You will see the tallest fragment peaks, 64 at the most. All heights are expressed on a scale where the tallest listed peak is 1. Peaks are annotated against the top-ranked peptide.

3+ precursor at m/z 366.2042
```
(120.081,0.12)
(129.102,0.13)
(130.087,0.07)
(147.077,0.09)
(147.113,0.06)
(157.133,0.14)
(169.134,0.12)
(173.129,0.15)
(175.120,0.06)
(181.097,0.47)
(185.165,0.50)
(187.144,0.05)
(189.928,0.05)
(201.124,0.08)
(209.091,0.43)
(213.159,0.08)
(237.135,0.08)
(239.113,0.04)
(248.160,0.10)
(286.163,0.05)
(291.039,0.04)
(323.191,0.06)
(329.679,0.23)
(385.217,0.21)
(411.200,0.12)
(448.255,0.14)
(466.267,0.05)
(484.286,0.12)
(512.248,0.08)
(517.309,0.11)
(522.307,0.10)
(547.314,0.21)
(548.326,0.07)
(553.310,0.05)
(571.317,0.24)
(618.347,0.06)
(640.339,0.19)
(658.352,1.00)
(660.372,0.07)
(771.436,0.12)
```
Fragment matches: 147.113 -> y1 | 248.160 -> y2 | 385.217 -> y3 | 484.286 -> y4 | 571.317 -> y5 | 286.163 -> y5(2+) | 658.352 -> y6 | 329.679 -> y6(2+) | 771.436 -> y7 | 323.191 -> y9(3+) | 129.102 -> y1-H2O | 130.087 -> y1-NH3 | 553.310 -> y5-H2O | 640.339 -> y6-H2O | 209.091 -> b2-H2O | 173.129 -> int. IS-CO | 185.165 -> int. VI-CO | 201.124 -> int. IS | 213.159 -> int. VI | 237.135 -> int. VH | 239.113 -> int. HT | 411.200 -> int. SSVH
Peptide candidates:
1. EPVISSVHTK | very high, 99%
Error: -1.5 ppm | Matched intensity: 67% | Cleavages seen: 8 of 9 | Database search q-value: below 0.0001 | Source protein: P2X purinoceptor 7 (P2rx7, Q9Z1M0) | Position in protein: 55-64 | Organism: Mus musculus | Measured neutral mass: 1095.591 Da

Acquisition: The sample analysed here came from Mus musculus. Proteolysis: trypsin. Recorded with HCD fragmentation (instrument: Orbitrap Exploris 480).